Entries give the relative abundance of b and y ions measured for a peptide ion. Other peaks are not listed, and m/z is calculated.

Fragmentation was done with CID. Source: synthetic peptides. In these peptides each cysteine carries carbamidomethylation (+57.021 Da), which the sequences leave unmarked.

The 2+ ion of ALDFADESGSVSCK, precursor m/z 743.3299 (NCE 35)
968.399 / 1.00 <y(9)>, 394.175 / 0.76 <y(3)>, 724.329 / 0.75 <y(7)>, 1039.436 / 0.64 <y(10)>, 637.297 / 0.60 <y(6)>, 1092.484 / 0.43 <b(11)>
853.372 / 0.39 <y(8)>, 849.362 / 0.37 <b(8)>, 518.261 / 0.33 <b(5)>, 651.269 / 0.32 <y(12)++>, 580.276 / 0.26 <y(5)>, 633.288 / 0.26 <b(6)>
1186.505 / 0.25 <y(11)>, 1301.531 / 0.25 <y(12)>, 762.330 / 0.24 <b(7)>, 493.244 / 0.20 <y(4)>, 993.416 / 0.16 <b(10)>, 300.155 / 0.15 <b(3)>
307.143 / 0.13 <y(2)>, 906.384 / 0.13 <b(9)>, 1179.516 / 0.13 <b(12)>, 593.756 / 0.10 <y(11)++>, 447.224 / 0.10 <b(4)>, 1339.547 / 0.08 <b(13)>
707.811 / 0.06 <y(13)++>, 484.703 / 0.03 <y(9)++>, 520.222 / 0.02 <y(10)++>, 427.190 / 0.01 <y(8)++>

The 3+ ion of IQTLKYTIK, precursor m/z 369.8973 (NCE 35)
433.771 / 1.00 <y(7)++>, 497.800 / 0.71 <y(8)++>, 242.150 / 0.19 <b(2)>, 361.245 / 0.13 <y(3)>, 524.308 / 0.10 <y(4)>, 262.658 / 0.08 <y(4)++>
343.198 / 0.07 <b(3)>, 481.289 / 0.07 <b(8)++>, 326.705 / 0.06 <y(5)++>, 424.747 / 0.06 <b(7)++>, 147.113 / 0.05 <y(1)>, 383.247 / 0.05 <y(6)++>
456.282 / 0.04 <b(4)>, 652.403 / 0.04 <y(5)>, 292.692 / 0.02 <b(5)++>, 848.488 / 0.02 <b(7)>, 584.377 / 0.02 <b(5)>, 260.197 / 0.02 <y(2)>
765.487 / 0.01 <y(6)>, 181.126 / 0.01 <y(3)++>, 866.535 / 0.01 <y(7)>, 747.440 / 0.01 <b(6)>

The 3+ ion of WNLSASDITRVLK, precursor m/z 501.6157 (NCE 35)
601.859 / 1.00 <y(11)++>, 545.317 / 0.77 <y(10)++>, 659.315 / 0.43 <b(6)>, 658.880 / 0.43 <y(12)++>, 466.282 / 0.21 <y(8)++>, 301.130 / 0.19 <b(2)>
365.253 / 0.17 <y(6)++>, 678.867 / 0.11 <b(12)++>, 414.214 / 0.09 <b(3)>, 422.766 / 0.08 <y(7)++>, 616.414 / 0.06 <y(5)>, 622.325 / 0.05 <b(11)++>
729.498 / 0.02 <y(6)>, 774.342 / 0.02 <b(7)>, 359.265 / 0.02 <y(3)>, 260.197 / 0.02 <y(2)>, 308.711 / 0.02 <y(5)++>, 501.801 / 0.02 <y(9)++>
572.791 / 0.01 <b(10)++>, 515.366 / 0.01 <y(4)>, 147.113 / 0.01 <y(1)>, 258.187 / 0.01 <y(4)++>, 844.525 / 0.01 <y(7)>, 572.283 / 0.01 <b(5)>
931.557 / 0.01 <y(8)>, 1089.626 / 0.01 <y(10)>, 180.136 / 0.01 <y(3)++>, 988.473 / 0.01 <b(9)>, 501.246 / 0.01 <b(4)>, 1002.594 / 0.01 <y(9)>
887.426 / 0.01 <b(8)>, 1243.643 / 0.01 <b(11)>

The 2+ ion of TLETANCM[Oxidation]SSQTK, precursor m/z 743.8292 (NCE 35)
971.392 / 1.00 <y(8)>, 636.763 / 0.78 <y(11)++>, 1143.477 / 0.76 <y(10)>, 1042.429 / 0.45 <y(9)>, 857.349 / 0.41 <y(7)>, 550.283 / 0.32 <y(5)>
1272.520 / 0.25 <y(11)>, 463.251 / 0.24 <y(4)>, 697.319 / 0.22 <y(6)>, 344.182 / 0.17 <b(3)>, 572.242 / 0.17 <y(10)++>, 516.266 / 0.14 <b(5)>
1239.498 / 0.14 <b(11)>, 248.160 / 0.14 <y(2)>, 445.229 / 0.10 <b(4)>, 630.309 / 0.09 <b(6)>, 1340.546 / 0.08 <b(12)>, 937.375 / 0.08 <b(8)>
1024.407 / 0.08 <b(9)>, 376.219 / 0.07 <y(3)>, 693.305 / 0.07 <y(12)++>, 215.139 / 0.06 <b(2)>, 486.200 / 0.06 <y(8)++>, 790.340 / 0.05 <b(7)>
521.718 / 0.05 <y(9)++>, 1111.439 / 0.05 <b(10)>, 429.178 / 0.01 <y(7)++>, 349.163 / 0.01 <y(6)++>

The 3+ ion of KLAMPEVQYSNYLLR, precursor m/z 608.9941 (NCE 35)
444.264 / 1.00 <b(4)>, 765.425 / 0.88 <y(6)>, 769.390 / 0.87 <b(13)++>, 769.428 / 0.87 <b(7)>, 928.489 / 0.85 <y(7)>, 691.359 / 0.75 <y(11)++>
464.748 / 0.56 <y(7)++>, 670.359 / 0.55 <b(6)>, 825.932 / 0.51 <b(14)++>, 449.247 / 0.50 <b(8)++>, 530.778 / 0.48 <b(9)++>, 528.777 / 0.45 <y(8)++>
712.848 / 0.44 <b(12)++>, 678.393 / 0.41 <y(5)>, 897.486 / 0.39 <b(8)>, 401.287 / 0.35 <y(3)>, 564.350 / 0.34 <y(4)>, 288.203 / 0.34 <y(2)>
631.316 / 0.27 <b(11)++>, 848.940 / 0.25 <y(14)++>, 574.294 / 0.24 <b(10)++>, 385.217 / 0.22 <b(7)++>, 578.311 / 0.19 <y(9)++>, 756.879 / 0.13 <y(12)++>
383.216 / 0.11 <y(6)++>, 175.119 / 0.09 <y(1)>, 1060.550 / 0.08 <b(9)>, 1056.547 / 0.08 <y(8)>, 792.398 / 0.07 <y(13)++>, 335.683 / 0.05 <b(6)++>
313.223 / 0.05 <b(3)>, 541.317 / 0.05 <b(5)>, 242.186 / 0.03 <b(2)>, 339.700 / 0.03 <y(5)++>, 271.162 / 0.03 <b(5)++>, 1147.582 / 0.01 <b(10)>
201.147 / 0.01 <y(3)++>, 1261.625 / 0.01 <b(11)>, 1155.616 / 0.01 <y(9)>, 1381.711 / 0.01 <y(11)>

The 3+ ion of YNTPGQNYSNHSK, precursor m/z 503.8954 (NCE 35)
566.263 / 1.00 <y(10)++>, 616.786 / 0.59 <y(11)++>, 278.114 / 0.30 <b(2)>, 379.161 / 0.17 <b(3)>, 673.808 / 0.16 <y(12)++>, 485.247 / 0.09 <y(4)>
517.736 / 0.06 <y(9)++>, 572.279 / 0.06 <y(5)>, 476.214 / 0.05 <b(4)>, 489.225 / 0.04 <y(8)++>, 425.196 / 0.04 <y(7)++>, 638.771 / 0.03 <b(11)++>
735.342 / 0.02 <y(6)>, 682.287 / 0.02 <b(12)++>, 286.643 / 0.01 <y(5)++>, 849.385 / 0.01 <y(7)>, 234.145 / 0.01 <y(2)>, 371.204 / 0.01 <y(3)>
368.175 / 0.01 <y(6)++>, 147.113 / 0.01 <y(1)>, 661.294 / 0.01 <b(6)>, 533.235 / 0.01 <b(5)>, 977.444 / 0.01 <y(8)>, 243.127 / 0.01 <y(4)++>
186.106 / 0.01 <y(3)++>, 1034.465 / 0.01 <y(9)>

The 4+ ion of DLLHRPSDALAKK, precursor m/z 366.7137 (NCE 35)
412.579 / 1.00 <y(11)+++>, 503.259 / 0.26 <b(9)++>, 374.884 / 0.25 <y(10)+++>, 467.741 / 0.23 <b(8)++>, 346.245 / 0.15 <y(3)>, 265.687 / 0.14 <y(5)++>
415.243 / 0.12 <y(8)++>, 229.118 / 0.12 <b(2)>, 493.293 / 0.09 <y(9)++>, 329.198 / 0.08 <y(9)+++>, 439.914 / 0.06 <b(12)+++>, 147.113 / 0.05 <y(1)>
459.329 / 0.05 <y(4)>, 561.823 / 0.04 <y(10)++>, 318.185 / 0.04 <b(5)++>, 450.273 / 0.03 <y(12)+++>, 230.168 / 0.03 <y(4)++>, 342.202 / 0.03 <b(3)>
275.208 / 0.02 <y(2)>, 479.261 / 0.02 <b(4)>, 277.164 / 0.02 <y(8)+++>, 323.200 / 0.02 <y(6)++>, 559.801 / 0.02 <b(10)++>, 530.366 / 0.01 <y(5)>
173.626 / 0.01 <y(3)++>, 312.163 / 0.01 <b(8)+++>, 138.108 / 0.01 <y(2)++>, 635.362 / 0.01 <b(5)>, 212.459 / 0.01 <b(5)+++>, 618.365 / 0.01 <y(11)++>
595.320 / 0.01 <b(11)++>, 240.134 / 0.01 <b(4)++>, 373.537 / 0.01 <b(10)+++>, 397.216 / 0.01 <b(11)+++>, 177.460 / 0.01 <y(5)+++>, 732.415 / 0.01 <b(6)>
732.425 / 0.01 <y(7)>, 659.367 / 0.01 <b(12)++>, 829.478 / 0.01 <y(8)>, 645.393 / 0.01 <y(6)>, 116.086 / 0.01 <y(3)+++>, 674.907 / 0.01 <y(12)++>
366.711 / 0.01 <b(6)++>, 366.716 / 0.01 <y(7)++>, 1005.511 / 0.01 <b(9)>

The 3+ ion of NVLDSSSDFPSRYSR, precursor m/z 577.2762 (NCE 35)
758.855 / 1.00 <y(13)++>, 702.313 / 0.19 <y(12)++>, 644.799 / 0.05 <y(11)++>, 214.119 / 0.05 <b(2)>, 703.326 / 0.03 <b(7)>, 456.738 / 0.03 <y(7)++>
327.203 / 0.02 <b(3)>, 601.283 / 0.02 <y(10)++>, 557.767 / 0.01 <y(9)++>, 442.230 / 0.01 <b(4)>, 514.251 / 0.01 <y(8)++>, 529.262 / 0.01 <b(5)>
818.353 / 0.01 <b(8)>, 383.204 / 0.01 <y(6)++>, 616.294 / 0.01 <b(6)>, 765.400 / 0.01 <y(6)>, 425.214 / 0.01 <y(3)>, 912.469 / 0.01 <y(7)>
213.111 / 0.01 <y(3)++>, 175.119 / 0.01 <y(1)>, 668.347 / 0.01 <y(5)>, 965.421 / 0.01 <b(9)>, 653.307 / 0.01 <b(12)++>, 581.315 / 0.01 <y(4)>
291.161 / 0.01 <y(4)++>, 778.355 / 0.01 <b(14)++>, 334.677 / 0.01 <y(5)++>, 262.151 / 0.01 <y(2)>

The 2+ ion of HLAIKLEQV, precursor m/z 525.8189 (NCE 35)
800.488 / 1.00 <y(7)>, 251.150 / 0.68 <b(2)>, 467.279 / 0.35 <b(8)++>, 913.572 / 0.20 <y(8)>, 729.451 / 0.19 <y(6)>, 435.271 / 0.17 <b(4)>
805.493 / 0.15 <b(7)>, 616.366 / 0.11 <y(5)>, 322.187 / 0.10 <b(3)>, 246.145 / 0.05 <y(2)>, 676.450 / 0.05 <b(6)>, 563.366 / 0.03 <b(5)>
488.271 / 0.02 <y(4)>, 933.552 / 0.01 <b(8)>, 403.250 / 0.01 <b(7)++>, 375.187 / 0.01 <y(3)>, 282.187 / 0.01 <b(5)++>, 365.229 / 0.01 <y(6)++>
218.139 / 0.01 <b(4)++>

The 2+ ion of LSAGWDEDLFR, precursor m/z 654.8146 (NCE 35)
794.368 / 1.00 <y(6)>, 554.757 / 0.61 <y(9)++>, 1037.469 / 0.50 <y(8)>, 1108.506 / 0.37 <y(9)>, 980.447 / 0.32 <y(7)>, 679.341 / 0.27 <y(5)>
598.273 / 0.19 <y(10)++>, 515.261 / 0.17 <b(5)>, 550.298 / 0.16 <y(4)>, 322.187 / 0.13 <y(2)>, 435.271 / 0.12 <y(3)>, 490.727 / 0.10 <y(7)++>
1195.538 / 0.08 <y(10)>, 630.288 / 0.08 <b(6)>, 874.358 / 0.07 <b(8)>, 329.182 / 0.04 <b(4)>, 987.442 / 0.04 <b(9)>, 519.238 / 0.03 <y(8)++>
1134.510 / 0.03 <b(10)>, 201.123 / 0.03 <b(2)>, 759.331 / 0.03 <b(7)>, 272.160 / 0.01 <b(3)>, 340.174 / 0.01 <y(5)++>

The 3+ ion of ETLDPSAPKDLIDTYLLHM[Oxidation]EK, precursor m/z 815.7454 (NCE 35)
994.014 / 1.00 <y(17)++>, 1051.527 / 0.19 <y(18)++>, 866.453 / 0.12 <y(14)++>, 560.250 / 0.09 <y(4)>, 673.334 / 0.09 <y(5)>, 786.418 / 0.08 <y(6)>
525.768 / 0.07 <y(8)++>, 1108.069 / 0.07 <y(19)++>, 945.487 / 0.05 <y(16)++>, 901.971 / 0.05 <y(15)++>, 459.209 / 0.05 <b(4)>, 1150.062 / 0.04 <b(20)++>
1165.556 / 0.04 <y(9)>, 423.191 / 0.04 <y(3)>, 696.366 / 0.04 <y(11)++>, 1012.023 / 0.04 <b(18)++>, 714.330 / 0.04 <b(7)>, 1050.529 / 0.03 <y(8)>
949.481 / 0.03 <y(7)>, 583.282 / 0.02 <y(9)++>, 748.878 / 0.02 <b(14)++>, 1167.589 / 0.02 <b(11)>, 886.951 / 0.02 <b(16)++>, 1085.540 / 0.01 <b(19)++>
639.824 / 0.01 <y(10)++>, 830.409 / 0.01 <b(15)++>, 1395.700 / 0.01 <b(13)>, 643.293 / 0.01 <b(6)>, 943.493 / 0.01 <b(17)++>, 475.244 / 0.01 <y(7)++>
1280.673 / 0.01 <b(12)>, 393.713 / 0.01 <y(6)++>, 1054.505 / 0.01 <b(10)>, 698.354 / 0.01 <b(13)++>, 939.478 / 0.01 <b(9)>, 1158.593 / 0.01 <y(20)++>
640.840 / 0.01 <b(12)++>, 1278.640 / 0.01 <y(10)>, 470.243 / 0.01 <b(9)++>, 1391.724 / 0.01 <y(11)>, 584.298 / 0.01 <b(11)++>, 337.171 / 0.01 <y(5)++>
556.261 / 0.01 <b(5)>, 276.155 / 0.01 <y(2)>, 1496.748 / 0.01 <b(14)>, 344.182 / 0.01 <b(3)>, 1506.751 / 0.01 <y(12)>, 231.098 / 0.01 <b(2)>
1731.899 / 0.01 <y(14)>, 1885.979 / 0.01 <b(17)>, 1659.811 / 0.01 <b(15)>, 1772.895 / 0.01 <b(16)>, 1634.846 / 0.01 <y(13)>